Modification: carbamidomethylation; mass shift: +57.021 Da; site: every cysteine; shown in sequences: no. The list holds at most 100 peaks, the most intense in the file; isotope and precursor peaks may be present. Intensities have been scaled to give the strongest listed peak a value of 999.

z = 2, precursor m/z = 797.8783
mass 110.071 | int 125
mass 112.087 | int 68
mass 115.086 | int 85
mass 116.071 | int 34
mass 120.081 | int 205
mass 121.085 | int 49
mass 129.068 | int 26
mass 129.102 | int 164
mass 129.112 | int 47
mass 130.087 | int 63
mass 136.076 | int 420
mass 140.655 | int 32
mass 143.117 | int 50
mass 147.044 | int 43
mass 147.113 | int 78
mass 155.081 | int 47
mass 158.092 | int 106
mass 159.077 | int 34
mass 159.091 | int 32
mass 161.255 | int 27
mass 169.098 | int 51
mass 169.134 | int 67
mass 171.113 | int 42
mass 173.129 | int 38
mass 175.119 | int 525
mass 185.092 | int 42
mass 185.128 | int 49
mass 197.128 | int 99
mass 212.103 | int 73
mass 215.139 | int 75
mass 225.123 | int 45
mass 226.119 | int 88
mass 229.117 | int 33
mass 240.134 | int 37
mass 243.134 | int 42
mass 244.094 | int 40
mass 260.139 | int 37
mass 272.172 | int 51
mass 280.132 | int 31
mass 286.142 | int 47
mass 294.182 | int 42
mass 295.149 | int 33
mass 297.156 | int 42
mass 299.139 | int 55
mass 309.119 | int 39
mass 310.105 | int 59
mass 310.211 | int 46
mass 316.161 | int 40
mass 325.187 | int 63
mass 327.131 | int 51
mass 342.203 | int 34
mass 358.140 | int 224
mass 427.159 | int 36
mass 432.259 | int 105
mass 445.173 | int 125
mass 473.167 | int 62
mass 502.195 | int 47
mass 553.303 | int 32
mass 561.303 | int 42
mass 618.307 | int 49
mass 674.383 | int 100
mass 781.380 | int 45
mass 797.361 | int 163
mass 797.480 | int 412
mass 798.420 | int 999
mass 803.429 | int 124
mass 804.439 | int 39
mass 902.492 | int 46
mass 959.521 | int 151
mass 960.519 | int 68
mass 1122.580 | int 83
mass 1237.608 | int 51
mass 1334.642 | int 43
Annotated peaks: 175.12 y(1), 432.26 y(4), 561.30 y(5), 674.38 y(6), 803.43 y(7), 902.49 y(8), 959.52 y(9), 1122.58 y(10), 1237.61 y(11), 358.14 b(3), 473.17 b(4), 158.09 y(1)-NH3, 316.16 y(3)-NH3, 445.17 a(4), 159.08 internal SA, 215.14 internal EL-CO, 225.12 internal EL-H2O, 229.12 internal VE, 243.13 internal EL, 286.14 internal GVE, 310.11 internal PN(-17.03)D, 342.20 internal VEL, 112.09 R-NH3 immonium, 129.11 R immonium, 136.08 Y immonium, 804.44 y(7) 13C, 960.52 y(9) 13C
Putative peptide: YPN(-17.03)DYGVELEVSAR (likely, 70%)
Neutral mass: 1593.742 Da

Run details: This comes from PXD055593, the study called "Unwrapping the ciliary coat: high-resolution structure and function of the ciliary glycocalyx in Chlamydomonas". Sample species: Chlamydomonas reinhardtii. The study characterises the ciliary glycocalyx of Chlamydomonas reinhardtii, whose main component is the mucin-like glycoprotein FMG1B, using cryo-EM, cryo-ET and proteomics, and compares wild type with fmg1b and fmg1a-fmg1b mutants. The runs deposited here are in-source CID LC-MS/MS analyses of isolated cilia from the wild-type strain, used to identify N-glycosites of FMG1B. Sample conditions: strain: M32; genotype: wild type; material: isolated cilia. Proteins were proteolysed with trypsin. Spectra were recorded on Q Exactive HF using HCD fragmentation.